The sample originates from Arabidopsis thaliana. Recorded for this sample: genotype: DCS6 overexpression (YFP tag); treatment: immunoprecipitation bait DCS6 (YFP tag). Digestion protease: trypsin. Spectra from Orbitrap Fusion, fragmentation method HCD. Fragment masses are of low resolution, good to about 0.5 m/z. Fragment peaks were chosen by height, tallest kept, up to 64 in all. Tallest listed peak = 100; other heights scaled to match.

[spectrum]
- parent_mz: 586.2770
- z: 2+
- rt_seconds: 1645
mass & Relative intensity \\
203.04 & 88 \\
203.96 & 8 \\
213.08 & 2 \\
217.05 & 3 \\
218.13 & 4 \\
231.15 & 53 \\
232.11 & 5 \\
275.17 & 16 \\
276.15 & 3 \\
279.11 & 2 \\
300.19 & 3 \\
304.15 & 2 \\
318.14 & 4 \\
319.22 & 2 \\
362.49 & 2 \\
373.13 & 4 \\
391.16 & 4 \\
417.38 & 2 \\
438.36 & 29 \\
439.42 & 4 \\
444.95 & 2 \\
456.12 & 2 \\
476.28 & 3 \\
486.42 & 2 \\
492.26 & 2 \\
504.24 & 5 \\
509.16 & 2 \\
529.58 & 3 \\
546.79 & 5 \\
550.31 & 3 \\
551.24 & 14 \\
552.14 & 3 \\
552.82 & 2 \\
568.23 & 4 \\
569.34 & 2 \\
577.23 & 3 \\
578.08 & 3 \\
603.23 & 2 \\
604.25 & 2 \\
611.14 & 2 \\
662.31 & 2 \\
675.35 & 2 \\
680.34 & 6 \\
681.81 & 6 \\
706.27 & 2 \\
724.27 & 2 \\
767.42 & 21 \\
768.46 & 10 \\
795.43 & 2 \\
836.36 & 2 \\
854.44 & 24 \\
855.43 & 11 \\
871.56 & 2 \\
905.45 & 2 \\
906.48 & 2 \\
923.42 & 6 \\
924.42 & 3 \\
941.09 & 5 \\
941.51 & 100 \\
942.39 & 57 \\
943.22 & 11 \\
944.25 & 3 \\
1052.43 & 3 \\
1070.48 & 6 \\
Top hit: TESSSEIYGAK
Est. probability: 99%
PTMs: none
Calculated mass: 1170.5404 Da
Mass error: -0.9 ppm
Order not fixed by the main ion series: A10-K11
Interpreted peaks:
203.04 → a2
213.08 → b2-H2O
218.13 → y2
231.15 → b2
275.17 → y3
300.19 → b3-H2O
318.14 → b3
438.36 → y4
439.42 → y4 M+1
551.24 → y5
552.14 → y5 M+1
577.23 → p-H2O++
603.23 → b6-H2O
662.31 → y6-H2O
680.34 → y6
767.42 → y7
768.46 → y7 M+1
854.44 → y8
855.43 → y8 M+1
923.42 → y9-H2O
941.51 → y9
942.39 → y9 M+1
1052.43 → y10-H2O
1070.48 → y10